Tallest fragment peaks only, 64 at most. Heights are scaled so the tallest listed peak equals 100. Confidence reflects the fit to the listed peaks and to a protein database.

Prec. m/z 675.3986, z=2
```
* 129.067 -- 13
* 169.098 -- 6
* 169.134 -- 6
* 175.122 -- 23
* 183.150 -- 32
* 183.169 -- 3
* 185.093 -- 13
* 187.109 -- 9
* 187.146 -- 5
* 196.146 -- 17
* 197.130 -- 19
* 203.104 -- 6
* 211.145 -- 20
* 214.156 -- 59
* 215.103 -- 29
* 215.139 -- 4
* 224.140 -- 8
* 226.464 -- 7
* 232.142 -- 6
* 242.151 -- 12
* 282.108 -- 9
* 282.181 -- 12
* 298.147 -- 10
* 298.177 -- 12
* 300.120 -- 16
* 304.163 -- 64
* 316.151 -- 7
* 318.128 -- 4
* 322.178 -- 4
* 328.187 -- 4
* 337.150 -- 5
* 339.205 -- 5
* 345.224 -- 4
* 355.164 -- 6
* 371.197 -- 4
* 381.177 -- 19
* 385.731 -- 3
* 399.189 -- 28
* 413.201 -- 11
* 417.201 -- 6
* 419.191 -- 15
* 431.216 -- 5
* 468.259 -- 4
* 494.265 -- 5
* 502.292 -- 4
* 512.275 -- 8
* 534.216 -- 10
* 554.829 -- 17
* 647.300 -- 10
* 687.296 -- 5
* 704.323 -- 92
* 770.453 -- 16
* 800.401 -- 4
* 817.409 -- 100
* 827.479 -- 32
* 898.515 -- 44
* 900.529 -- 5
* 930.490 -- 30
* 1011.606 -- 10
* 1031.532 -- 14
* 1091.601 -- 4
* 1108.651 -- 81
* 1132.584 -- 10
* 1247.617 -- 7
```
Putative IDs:
1. QIPLAGPQSIIGR 99%
Chemical formula: C60H104N18O17 | Error: -0.0 ppm | Matched intensity: 32% | Bonds covered: 8 of 12 | Measured neutral mass: 1348.783 Da
Peak annotations:
175.122 → y1
214.156 → a2
224.140 → b2-H2O
232.142 → y2
242.151 → b2
282.181 → internal-PLA
322.178 → b3-NH3
339.205 → b3
345.224 → y3
385.731 → y7++
554.829 → y11++
770.453 → y7
827.479 → y8
898.515 → y9
1011.606 → y10
1108.651 → y11
Likely also present: VDTTILGLDDER, 2+, precursor 673.84. Ions: b2 215.103, y2 304.163, b3 316.151, b4 417.201, y3 419.191, y4 534.216, y5 647.300, y6 704.323, y7 817.409, y8 930.490, y10 1132.584, y11 1247.617

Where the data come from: Peptides were produced with trypsin as the protease. Fragmented by HCD.